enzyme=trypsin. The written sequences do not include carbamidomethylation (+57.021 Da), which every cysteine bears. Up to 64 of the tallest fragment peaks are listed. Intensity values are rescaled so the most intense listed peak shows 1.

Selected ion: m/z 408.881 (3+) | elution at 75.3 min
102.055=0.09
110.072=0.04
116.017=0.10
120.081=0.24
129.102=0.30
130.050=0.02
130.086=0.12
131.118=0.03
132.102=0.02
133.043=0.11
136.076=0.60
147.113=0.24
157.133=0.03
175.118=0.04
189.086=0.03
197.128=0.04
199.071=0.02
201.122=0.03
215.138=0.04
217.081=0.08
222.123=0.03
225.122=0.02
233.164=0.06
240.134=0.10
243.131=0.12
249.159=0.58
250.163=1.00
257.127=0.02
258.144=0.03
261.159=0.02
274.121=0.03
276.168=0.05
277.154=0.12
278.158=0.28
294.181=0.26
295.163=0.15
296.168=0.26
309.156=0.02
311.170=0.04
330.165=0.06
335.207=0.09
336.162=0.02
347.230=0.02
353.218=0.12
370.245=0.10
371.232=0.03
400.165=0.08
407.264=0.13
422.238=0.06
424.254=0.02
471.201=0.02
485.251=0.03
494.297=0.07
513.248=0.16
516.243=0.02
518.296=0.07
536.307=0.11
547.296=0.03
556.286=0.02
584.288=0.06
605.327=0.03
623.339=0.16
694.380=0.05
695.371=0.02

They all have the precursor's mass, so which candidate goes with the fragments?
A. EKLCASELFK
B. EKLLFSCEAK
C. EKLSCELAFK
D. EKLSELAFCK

Answer: A, EKLCASELFK.

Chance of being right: 99%
Assigned peaks: {"y(1)": 147.113, "y(2)": 294.181, "y(3)": 407.264, "y(4)": 536.307, "y(5)": 623.339, "y(6)": 694.380, "b(2)": 258.144, "b(3)": 371.232, "y(1)-H2O": 129.102, "y(1)-NH3": 130.086, "y(2)-NH3": 277.154, "y(4)-H2O": 518.296, "y(5)-H2O": 605.327, "b(2)-H2O": 240.134, "b(3)-H2O": 353.218, "b(4)-H2O": 513.248, "b(4)-H2O 2+": 257.127, "b(5)-H2O": 584.288, "b(6)-H2O 2+": 336.162, "a(1)": 102.055, "int(SEL)": 330.165, "F immonium": 120.081, "C(cam) immonium": 133.043}